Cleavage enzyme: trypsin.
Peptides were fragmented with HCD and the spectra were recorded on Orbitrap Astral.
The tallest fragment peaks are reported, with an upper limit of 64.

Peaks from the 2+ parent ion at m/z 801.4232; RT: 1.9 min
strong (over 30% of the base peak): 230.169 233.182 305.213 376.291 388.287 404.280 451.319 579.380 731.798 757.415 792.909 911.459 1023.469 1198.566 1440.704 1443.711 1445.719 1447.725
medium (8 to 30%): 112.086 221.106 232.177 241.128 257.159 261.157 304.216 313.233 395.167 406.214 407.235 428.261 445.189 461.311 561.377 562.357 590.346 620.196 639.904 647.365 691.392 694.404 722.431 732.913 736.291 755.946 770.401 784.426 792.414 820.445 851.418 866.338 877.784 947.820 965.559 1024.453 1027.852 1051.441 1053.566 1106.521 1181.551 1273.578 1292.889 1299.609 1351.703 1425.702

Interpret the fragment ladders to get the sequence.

For the precursor at m/z 801.4232 in charge state 2+, the neutral mass is 1600.832 Da.

y ions: C-terminus first, starting mass water plus a proton (19.018):
y1 451.319: +432.301 = K(+304.21)
y2 579.380: +128.061 = Q
y3 694.404: +115.024 = possibly D
y5 911.459: +217.055 = a gap that fits C(+57.02) + G (order open)
y(n) 1198.566: +287.107 = a gap that fits T + W (order open)
Step from the final y ion to the whole peptide (MH+): 403.27 = V with the terminal +304.21

The b-ion series, read from the N-terminus, with a start of 1.007 (one proton):
b1 404.280: +403.273 = V with the terminal +304.21
b2 461.311: +57.031 = G
b3 562.357: +101.046 = T
b4 691.392: +129.035 = E
b5 851.418: +160.026 = C(+57.02)
b7 1023.469: +172.051 = a gap that fits D + G (order open)
Subtracting water and the last b ion from MH+: 560.36 = a gap that fits K(+304.21) + Q (order open)

Joining the ladders at b 851.418 and y 694.404: 57.02 = G

Reading, N- to C-terminus: [TMTpro]-VGTEC[Carbamidomethyl]G<115.024>QK[TMTpro] (unresolved stretches are given as masses).

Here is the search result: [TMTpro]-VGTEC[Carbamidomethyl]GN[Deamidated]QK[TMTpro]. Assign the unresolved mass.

N[Deamidated] accounts for the 115.024 gap (calc. 115.027).
The whole peptide comes to 1600.838 Da, against 1600.832 measured.

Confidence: confident, 99%
Peak labels:
mz,ion
305.213,whole tag
376.291,a1
404.280,b1
451.319,y1
461.311,b2
562.357,b3
579.380,y2
691.392,b4
694.404,y3
792.414,precursor-H2O²⁺
792.909,precursor-NH3²⁺
851.418,b5
911.459,y5
1023.469,b7
1181.551,y8-NH3
1198.566,y8